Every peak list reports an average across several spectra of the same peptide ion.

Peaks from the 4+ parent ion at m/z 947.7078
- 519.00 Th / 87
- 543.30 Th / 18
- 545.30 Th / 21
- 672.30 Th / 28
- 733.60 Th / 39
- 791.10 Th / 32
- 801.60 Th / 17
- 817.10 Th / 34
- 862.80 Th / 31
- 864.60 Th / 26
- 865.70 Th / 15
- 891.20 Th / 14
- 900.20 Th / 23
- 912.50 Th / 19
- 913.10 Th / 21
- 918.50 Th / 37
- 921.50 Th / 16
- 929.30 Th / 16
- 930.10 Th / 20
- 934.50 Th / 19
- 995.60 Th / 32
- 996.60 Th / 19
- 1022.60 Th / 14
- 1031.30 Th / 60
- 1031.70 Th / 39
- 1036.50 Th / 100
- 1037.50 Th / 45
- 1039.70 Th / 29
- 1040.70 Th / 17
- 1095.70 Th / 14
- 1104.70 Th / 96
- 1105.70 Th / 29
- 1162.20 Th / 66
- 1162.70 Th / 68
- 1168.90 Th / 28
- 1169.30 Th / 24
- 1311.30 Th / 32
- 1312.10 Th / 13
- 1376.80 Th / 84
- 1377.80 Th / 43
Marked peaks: 543.30: y5, 672.30: y6 +E, 1036.50: y10, 519.00: y10 2+, 733.60: y14 2+, 791.10: y15 2+ +D, 864.60: y16 2+ +F, 900.20: y17 2+ +A, 801.60: b14 2+, 930.10: b16 2+ +EQ, 995.60: b17 2+ +M, 1031.30: b18 2+ +A, 1104.70: b19 2+ +F, 1162.20: b20 2+ +D, 1311.30: b23 2+ +PSN, 1376.80: b24 2+ +M, 921.50: y9-H2O, 1095.70: b19-H2O 2+, 1037.50: y10 isotope
ID: LVLNRNPANYFAEVEQMAFDPSNMPPGIEPSPDK [very likely, 90%]
Molecular formula: C168H255N43O53S2; Theoretical neutral mass: 3786.8022 Da; Share of listed intensity explained: 60%

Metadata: Sampled organism(s): Rattus norvegicus. Peptide fragmentation: CID. Expect fragment mass errors of up to 0.5 m/z.